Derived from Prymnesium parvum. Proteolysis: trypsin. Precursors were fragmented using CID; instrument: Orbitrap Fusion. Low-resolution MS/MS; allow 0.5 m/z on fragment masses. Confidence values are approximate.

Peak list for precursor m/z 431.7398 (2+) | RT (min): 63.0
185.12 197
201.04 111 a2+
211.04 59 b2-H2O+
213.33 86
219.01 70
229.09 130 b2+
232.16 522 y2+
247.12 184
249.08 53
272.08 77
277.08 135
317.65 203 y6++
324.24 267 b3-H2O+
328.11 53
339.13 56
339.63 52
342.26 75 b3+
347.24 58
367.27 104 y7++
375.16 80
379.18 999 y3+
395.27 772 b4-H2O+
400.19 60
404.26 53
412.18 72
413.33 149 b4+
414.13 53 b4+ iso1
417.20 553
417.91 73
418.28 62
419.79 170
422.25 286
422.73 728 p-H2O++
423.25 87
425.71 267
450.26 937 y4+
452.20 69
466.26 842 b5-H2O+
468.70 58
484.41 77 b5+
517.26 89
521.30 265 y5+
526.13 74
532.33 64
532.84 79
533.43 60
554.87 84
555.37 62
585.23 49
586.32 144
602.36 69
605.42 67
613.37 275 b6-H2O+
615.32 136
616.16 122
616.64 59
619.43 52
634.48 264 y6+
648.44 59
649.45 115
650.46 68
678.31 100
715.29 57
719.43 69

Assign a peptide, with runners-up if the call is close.
EVLAAFGR (99%)

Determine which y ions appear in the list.
y2, y3, y4, y5, y6 and y7.

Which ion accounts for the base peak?
The annotation at m/z 379.18 is y3+, which stands for the last 3 residues (FGR), charge 1+.

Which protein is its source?
Uncharacterized protein (AB1Y20_010482, A0AB34IPD9), residues 79 to 86.